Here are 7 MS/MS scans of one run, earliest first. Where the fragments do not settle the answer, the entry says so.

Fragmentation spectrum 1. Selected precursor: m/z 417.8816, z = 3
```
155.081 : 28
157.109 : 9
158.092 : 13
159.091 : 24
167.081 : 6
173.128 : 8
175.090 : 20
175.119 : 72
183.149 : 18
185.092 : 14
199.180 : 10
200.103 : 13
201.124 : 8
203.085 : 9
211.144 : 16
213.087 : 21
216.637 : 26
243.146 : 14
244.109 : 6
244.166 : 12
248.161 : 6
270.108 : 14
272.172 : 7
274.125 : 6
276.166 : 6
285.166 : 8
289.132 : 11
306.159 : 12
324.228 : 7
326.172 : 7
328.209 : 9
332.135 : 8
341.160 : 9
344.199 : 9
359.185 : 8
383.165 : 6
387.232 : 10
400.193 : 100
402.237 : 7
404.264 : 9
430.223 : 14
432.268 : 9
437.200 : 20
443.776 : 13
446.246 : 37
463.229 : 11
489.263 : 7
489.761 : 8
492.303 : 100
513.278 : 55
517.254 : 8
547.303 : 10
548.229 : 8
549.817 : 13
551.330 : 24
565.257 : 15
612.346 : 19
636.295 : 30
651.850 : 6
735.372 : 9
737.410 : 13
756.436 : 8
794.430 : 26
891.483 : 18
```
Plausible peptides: unknown
Several fragments fit a peptide of similar m/z: RQDIVAQMMR [z=3] - 175.119 y1, 285.166 b2, 306.159 y2, 400.193 b3, 437.200 y3, 513.278 b4, 565.257 y4, 612.346 b5, 636.295 y5

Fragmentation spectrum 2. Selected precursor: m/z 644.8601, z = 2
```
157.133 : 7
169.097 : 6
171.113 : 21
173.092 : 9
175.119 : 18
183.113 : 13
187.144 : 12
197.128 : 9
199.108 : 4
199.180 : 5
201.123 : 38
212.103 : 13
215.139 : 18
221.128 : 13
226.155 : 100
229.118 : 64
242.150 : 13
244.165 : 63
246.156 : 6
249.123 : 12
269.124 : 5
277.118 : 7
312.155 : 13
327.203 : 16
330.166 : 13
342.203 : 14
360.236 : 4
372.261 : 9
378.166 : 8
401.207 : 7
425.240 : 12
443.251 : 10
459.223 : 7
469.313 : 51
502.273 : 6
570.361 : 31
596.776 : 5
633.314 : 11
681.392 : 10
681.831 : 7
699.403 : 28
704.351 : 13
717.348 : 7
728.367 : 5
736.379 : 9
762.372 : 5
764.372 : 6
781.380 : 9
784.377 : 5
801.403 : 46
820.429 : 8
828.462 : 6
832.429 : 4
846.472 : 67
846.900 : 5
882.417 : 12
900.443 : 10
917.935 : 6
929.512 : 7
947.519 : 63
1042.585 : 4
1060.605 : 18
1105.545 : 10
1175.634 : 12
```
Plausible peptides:
  LDLTFETPKPK	secure
Elemental formula: C60H97N13O18
Intensity explained: 71%
Backbone bonds with an ion: 9 of 10
Taxon: Ruegeria pomeroyi
Fragment ions: 171.113 int TP-CO, 187.144 int LT-CO, 197.128 int LT-H2O, 199.108 int TP, 201.123 a2, 215.139 int LT, 221.128 int TF-CO, 226.155 y2-H2O, 229.118 b2, 244.165 y2, 249.123 int TF, 277.118 int FE, 312.155 int DLT-H2O, 327.203 int TPK, 330.166 int DLT, 342.203 b3, 372.261 y3, 378.166 int TFE, 425.240 b4-H2O, 443.251 b4, 469.313 y4, 570.361 y5, 681.392 y6-H2O, 699.403 y6, 828.462 y7-H2O, 846.472 y7, 929.512 y8-H2O, 947.519 y8, 1042.585 y9-H2O, 1060.605 y9, 1175.634 y10

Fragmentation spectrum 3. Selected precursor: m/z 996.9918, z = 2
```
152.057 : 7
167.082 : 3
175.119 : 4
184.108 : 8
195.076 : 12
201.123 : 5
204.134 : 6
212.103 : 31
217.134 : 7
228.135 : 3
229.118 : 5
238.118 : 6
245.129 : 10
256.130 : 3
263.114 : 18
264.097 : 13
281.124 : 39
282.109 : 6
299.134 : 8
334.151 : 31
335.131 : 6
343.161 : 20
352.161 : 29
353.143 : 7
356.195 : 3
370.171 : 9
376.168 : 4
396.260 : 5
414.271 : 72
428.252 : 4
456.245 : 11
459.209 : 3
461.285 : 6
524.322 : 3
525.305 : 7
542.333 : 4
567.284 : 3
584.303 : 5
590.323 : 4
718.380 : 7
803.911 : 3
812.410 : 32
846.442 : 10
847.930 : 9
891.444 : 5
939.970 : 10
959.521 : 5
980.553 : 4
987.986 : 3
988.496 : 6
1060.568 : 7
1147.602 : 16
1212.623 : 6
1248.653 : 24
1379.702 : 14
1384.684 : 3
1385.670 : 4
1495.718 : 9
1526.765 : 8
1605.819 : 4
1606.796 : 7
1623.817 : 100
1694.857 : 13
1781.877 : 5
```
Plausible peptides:
  NPSAPFMTSTLQQEASRK	secure
Elemental formula: C84H137N25O29S
Intensity explained: 64%
Backbone bonds with an ion: 14 of 17
Taxon: Ruegeria pomeroyi
Fragment ions: 184.108 a2, 195.076 b2-NH3, 212.103 b2, 217.134 int PF-CO, 238.118 int PSA-H2O, 245.129 int PF, 256.130 int PSA, 281.124 b3-H2O, 282.109 b3-NH3, 299.134 b3, 352.161 b4-H2O, 353.143 b4-NH3, 370.171 b4, 376.168 int PFM, 461.285 y4, 590.323 y5, 718.380 y6, 812.410 y14²⁺, 846.442 y7, 847.930 y15²⁺, 891.444 y16²⁺, 939.970 y17²⁺, 959.521 y8, 987.986 precursor-H2O²⁺, 988.496 precursor-H2O²⁺ isotope, 1060.568 y9, 1147.602 y10, 1248.653 y11, 1379.702 y12, 1526.765 y13, 1605.819 y14-H2O, 1606.796 y14-NH3, 1623.817 y14, 1694.857 y15, 1781.877 y16

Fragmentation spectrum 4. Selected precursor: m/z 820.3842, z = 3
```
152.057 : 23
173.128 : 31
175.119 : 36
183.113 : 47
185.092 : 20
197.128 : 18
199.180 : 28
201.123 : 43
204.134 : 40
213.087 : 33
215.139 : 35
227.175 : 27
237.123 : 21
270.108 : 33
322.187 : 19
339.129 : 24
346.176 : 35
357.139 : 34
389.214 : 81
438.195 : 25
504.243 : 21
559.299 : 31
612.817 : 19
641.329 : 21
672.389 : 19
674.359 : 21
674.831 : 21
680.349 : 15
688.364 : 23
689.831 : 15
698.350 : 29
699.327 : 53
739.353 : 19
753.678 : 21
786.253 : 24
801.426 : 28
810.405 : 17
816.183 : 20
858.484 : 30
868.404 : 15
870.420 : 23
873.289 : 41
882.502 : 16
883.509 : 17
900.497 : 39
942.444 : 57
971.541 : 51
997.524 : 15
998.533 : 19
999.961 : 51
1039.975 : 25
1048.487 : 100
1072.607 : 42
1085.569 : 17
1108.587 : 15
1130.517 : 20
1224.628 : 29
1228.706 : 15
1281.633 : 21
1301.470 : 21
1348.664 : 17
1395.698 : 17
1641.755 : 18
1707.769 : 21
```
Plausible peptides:
  VTYPDGSVYEGNFRADLADGQGK	secure
Elemental formula: C107H159N29O38
Intensity explained: 43%
Backbone bonds with an ion: 11 of 22
Taxon: Ruegeria pomeroyi
Fragment ions: 173.128 a2, 183.113 b2-H2O, 201.123 b2, 204.134 y2, 270.108 int PDG, 346.176 b3-H2O, 357.139 int PDGS, 389.214 y4, 504.243 y5, 674.831 y13²⁺, 688.364 y7, 699.327 y20³⁺, 739.353 y14²⁺, 753.678 y21³⁺, 870.420 y16²⁺, 942.444 y18²⁺, 999.961 y19²⁺, 1039.975 y20-NH3²⁺, 1048.487 y20²⁺, 1348.664 y13

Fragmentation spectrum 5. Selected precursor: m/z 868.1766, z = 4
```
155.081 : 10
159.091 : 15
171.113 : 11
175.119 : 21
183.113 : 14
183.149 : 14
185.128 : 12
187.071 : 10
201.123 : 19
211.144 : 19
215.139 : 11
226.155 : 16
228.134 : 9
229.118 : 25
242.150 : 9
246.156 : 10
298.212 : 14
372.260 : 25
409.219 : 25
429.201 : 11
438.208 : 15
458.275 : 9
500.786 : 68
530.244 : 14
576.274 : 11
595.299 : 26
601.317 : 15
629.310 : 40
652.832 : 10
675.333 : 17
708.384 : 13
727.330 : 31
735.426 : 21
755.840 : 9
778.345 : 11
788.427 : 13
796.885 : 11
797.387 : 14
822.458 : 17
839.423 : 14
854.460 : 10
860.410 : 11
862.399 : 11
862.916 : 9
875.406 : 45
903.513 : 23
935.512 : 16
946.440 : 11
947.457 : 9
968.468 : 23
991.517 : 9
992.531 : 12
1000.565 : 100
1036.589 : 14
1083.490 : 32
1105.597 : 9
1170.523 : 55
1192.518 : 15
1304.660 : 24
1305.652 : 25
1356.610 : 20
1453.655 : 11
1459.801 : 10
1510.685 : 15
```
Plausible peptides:
  SVKDIKEQDVFMGDMPLMTPNGTFIVNGTER	probable
Elemental formula: C150H241N39O49S3
Intensity explained: 14%
Backbone bonds with an ion: 6 of 30
Taxon: Ruegeria pomeroyi
Fragment ions: 175.119 y1, 576.274 y5, 595.299 y11-H2O²⁺, 652.832 y12²⁺, 788.427 y7, 796.885 b14²⁺, 797.387 b14²⁺ isotope, 862.399 b15²⁺, 1304.660 y12, 1305.652 y12 isotope
Further peaks fit a co-eluting peptide: AVALGAQHILLGDAEIVAAGGQENMTLSPHAAALR [z=4] - 171.113 b2, 242.150 b3, 735.426 y7, 822.458 y8, 1036.589 y10

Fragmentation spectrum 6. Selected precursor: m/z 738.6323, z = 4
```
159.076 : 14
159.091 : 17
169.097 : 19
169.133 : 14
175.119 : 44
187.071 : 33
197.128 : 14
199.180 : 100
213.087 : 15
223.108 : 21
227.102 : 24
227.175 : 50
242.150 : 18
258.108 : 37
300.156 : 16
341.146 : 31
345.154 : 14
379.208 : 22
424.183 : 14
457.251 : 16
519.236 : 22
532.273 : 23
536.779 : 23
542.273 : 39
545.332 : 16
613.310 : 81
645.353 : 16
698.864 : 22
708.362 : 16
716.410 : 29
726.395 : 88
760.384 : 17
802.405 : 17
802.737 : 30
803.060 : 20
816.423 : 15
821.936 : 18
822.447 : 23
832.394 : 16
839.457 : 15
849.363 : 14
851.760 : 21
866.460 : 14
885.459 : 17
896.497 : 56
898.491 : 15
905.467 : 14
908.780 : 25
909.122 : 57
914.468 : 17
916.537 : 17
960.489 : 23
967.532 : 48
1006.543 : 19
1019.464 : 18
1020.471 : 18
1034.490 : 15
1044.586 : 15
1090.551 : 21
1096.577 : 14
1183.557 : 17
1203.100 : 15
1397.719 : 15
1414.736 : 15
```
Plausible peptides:
  QGGFDTELRPIVTPENTEAGILAYGFR	probable
Elemental formula: C132H203N35O42
Intensity explained: 37%
Backbone bonds with an ion: 10 of 26
Taxon: Ruegeria pomeroyi
Fragment ions: 175.119 y1, 242.150 int AGI, 258.108 int EAG, 341.146 int PEN, 379.208 y3, 542.273 y4, 613.310 y5, 698.864 b13-H2O²⁺, 726.395 y6, 760.384 y14-H2O²⁺, 816.423 y22³⁺, 822.447 y7-NH3, 896.497 y8, 967.532 y9, 1096.577 y10, 1397.719 b13-NH3, 1414.736 b13

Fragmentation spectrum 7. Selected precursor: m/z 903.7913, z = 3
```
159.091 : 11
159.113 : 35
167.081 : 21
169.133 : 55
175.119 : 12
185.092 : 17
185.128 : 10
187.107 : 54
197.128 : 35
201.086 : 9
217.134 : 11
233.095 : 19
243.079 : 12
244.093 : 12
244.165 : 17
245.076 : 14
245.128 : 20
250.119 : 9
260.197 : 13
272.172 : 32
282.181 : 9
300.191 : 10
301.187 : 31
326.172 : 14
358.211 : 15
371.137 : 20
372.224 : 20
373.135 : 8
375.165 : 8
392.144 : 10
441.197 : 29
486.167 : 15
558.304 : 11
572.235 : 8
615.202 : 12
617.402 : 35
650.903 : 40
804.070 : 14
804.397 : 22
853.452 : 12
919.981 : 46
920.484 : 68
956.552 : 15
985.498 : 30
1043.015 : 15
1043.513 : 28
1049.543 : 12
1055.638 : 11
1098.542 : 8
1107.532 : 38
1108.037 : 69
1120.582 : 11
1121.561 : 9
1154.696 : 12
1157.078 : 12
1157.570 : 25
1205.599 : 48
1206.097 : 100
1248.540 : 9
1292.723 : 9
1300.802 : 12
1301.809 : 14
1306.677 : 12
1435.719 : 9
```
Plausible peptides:
  SVIPVEDMPEELRWNAATLWAGPK	probable
Elemental formula: C123H189N31O36S
Intensity explained: 55%
Backbone bonds with an ion: 11 of 23
Taxon: Ruegeria pomeroyi
Fragment ions: 159.091 Imm-W, 159.113 a2, 187.107 b2, 244.165 y2, 282.181 b3-H2O, 300.191 b3, 301.187 y3, 326.172 int PVE, 372.224 y4, 441.197 int PVED, 558.304 y5, 572.235 int PVEDM, 804.070 y21³⁺, 804.397 y21³⁺ isotope, 919.981 y16²⁺, 920.484 y16²⁺ isotope, 985.498 y17²⁺, 1043.015 y18²⁺, 1043.513 y18²⁺ isotope, 1107.532 y19²⁺, 1108.037 y19²⁺ isotope, 1157.078 y20²⁺, 1157.570 y20²⁺ isotope, 1205.599 y21²⁺, 1206.097 y21²⁺ isotope

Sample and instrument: Organisms in this study: Alteromonas macleodii and Ruegeria pomeroyi DSS-3. Experimental condition: strain: DSS-3; material: cells; medium: glucose + acetate. Proteins were digested with trypsin. The measurements were made on Orbitrap Fusion.